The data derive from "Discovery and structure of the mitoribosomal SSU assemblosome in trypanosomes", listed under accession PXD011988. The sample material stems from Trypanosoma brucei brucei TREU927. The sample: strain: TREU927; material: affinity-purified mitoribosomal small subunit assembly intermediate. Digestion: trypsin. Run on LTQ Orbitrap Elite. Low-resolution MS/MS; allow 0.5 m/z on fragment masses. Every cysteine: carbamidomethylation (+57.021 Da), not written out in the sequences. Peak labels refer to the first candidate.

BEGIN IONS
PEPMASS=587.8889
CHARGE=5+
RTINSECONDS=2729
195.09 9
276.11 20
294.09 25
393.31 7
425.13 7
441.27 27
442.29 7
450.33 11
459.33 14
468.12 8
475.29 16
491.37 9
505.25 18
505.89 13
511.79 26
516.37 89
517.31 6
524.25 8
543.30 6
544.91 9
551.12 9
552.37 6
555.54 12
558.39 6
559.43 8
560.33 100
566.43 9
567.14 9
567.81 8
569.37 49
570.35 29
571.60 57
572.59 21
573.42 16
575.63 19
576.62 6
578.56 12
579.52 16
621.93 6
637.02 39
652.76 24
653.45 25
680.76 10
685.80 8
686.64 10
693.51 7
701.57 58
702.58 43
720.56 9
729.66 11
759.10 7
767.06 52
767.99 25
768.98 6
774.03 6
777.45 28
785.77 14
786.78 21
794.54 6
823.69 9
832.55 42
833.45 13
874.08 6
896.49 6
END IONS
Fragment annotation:
y4 524.25
y9++ 516.37
y11++ 637.02
y12++ 701.57
y13++ 767.06
y13+++ 511.79
y14+++ 544.91
y15++ 874.08
b5 566.43
b13++ 652.76
b16++ 832.55
b14-H2O++ 693.51
Candidate: TDIVHVGPIDAADVMELQPSEGHDHPR
Assignment confidence: probable, 90%
Mods: none | Formula: C125H195N37O43S | Theoretical neutral mass: 2934.3930 Da | Precursor mass error: +5.1 ppm | Share of listed intensity explained: 30% | Backbone bonds with an ion: 8 of 26 | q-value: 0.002 | From protein: Uncharacterized protein (Tb05.1P6.850, Q57ZP1) | Position in protein: 255-281 | Neutral mass: 2934.408 Da